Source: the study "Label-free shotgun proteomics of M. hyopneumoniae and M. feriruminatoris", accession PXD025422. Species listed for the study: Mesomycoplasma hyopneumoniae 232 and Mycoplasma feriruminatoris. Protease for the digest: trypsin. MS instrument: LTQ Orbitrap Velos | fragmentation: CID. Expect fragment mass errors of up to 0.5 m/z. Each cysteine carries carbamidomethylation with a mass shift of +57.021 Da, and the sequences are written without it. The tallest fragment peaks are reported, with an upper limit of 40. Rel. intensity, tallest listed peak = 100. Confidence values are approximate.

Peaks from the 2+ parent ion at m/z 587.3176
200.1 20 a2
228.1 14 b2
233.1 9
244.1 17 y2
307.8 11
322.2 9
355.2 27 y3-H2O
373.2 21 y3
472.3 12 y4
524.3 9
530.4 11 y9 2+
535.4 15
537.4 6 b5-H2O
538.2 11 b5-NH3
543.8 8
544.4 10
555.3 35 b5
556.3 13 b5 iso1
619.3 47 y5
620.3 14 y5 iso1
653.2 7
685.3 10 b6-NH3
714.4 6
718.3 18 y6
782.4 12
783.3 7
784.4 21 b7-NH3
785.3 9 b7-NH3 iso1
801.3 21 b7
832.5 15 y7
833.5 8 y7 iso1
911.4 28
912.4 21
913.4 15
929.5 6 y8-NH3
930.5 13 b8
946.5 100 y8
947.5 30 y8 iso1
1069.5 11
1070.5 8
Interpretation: NINNVFVEPK
Chance of being right: 99%
Chemical formula: C53H84N14O16; Source protein: Transmembrane protein (mhp404, Q600Q1); Position in protein: 125-134; Protein's organism: Mesomycoplasma hyopneumoniae